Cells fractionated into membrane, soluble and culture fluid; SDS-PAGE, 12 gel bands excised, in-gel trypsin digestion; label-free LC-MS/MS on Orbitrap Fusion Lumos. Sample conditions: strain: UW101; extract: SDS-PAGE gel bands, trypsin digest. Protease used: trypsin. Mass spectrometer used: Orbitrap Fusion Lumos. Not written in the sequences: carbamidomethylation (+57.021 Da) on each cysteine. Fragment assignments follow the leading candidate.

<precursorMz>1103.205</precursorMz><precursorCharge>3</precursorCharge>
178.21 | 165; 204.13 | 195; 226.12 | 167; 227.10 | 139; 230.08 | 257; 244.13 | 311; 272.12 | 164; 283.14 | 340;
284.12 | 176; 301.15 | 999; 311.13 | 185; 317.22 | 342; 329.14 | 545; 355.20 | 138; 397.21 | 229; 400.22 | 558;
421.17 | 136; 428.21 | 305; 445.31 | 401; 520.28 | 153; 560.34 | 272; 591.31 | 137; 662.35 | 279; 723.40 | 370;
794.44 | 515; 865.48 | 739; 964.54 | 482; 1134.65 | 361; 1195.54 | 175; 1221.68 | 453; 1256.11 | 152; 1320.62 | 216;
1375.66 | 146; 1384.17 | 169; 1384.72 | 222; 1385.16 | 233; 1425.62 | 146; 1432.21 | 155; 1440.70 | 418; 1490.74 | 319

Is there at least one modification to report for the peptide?
No, none.

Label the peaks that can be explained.
| m/z | ion |
|---|---|
| 204.13 | y2+ |
| 230.08 | b3+ |
| 244.13 | DK internal |
| 272.12 | DGV internal |
| 301.15 | a4+ |
| 311.13 | b4-H2O+ |
| 317.22 | y3+ |
| 329.14 | b4+ |
| 400.22 | a5+ |
| 421.17 | AAYD internal |
| 428.21 | b5+ |
| 445.31 | y4+ |
| 520.28 | YDKL internal |
| 560.34 | y5+ |
| 723.40 | y6+ |
| 794.44 | y7+ |
| 865.48 | y8+ |
| 964.54 | y9+ |
| 1134.65 | y11+ |
| 1221.68 | y12+ |
| 1384.17 | y24++ |
| 1440.70 | y25++ |

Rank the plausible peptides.
- GDGVVLEQDFYRNETEAYSGLVAAYDKLGK, near certain

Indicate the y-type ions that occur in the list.
y2, y3, y4, y5, y6, y7, y8, y9, y11, y12, y24 and y25.

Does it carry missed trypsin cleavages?
The missed-cleavage count is 2, with no cut after R12 and K27.

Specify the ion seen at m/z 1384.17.
mz=1384.17; ion=y24++; description=the last 24 residues (EQDFYRNETEAYSGLVAAYDKLGK), charge 2+

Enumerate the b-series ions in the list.
b3, b4 and b5.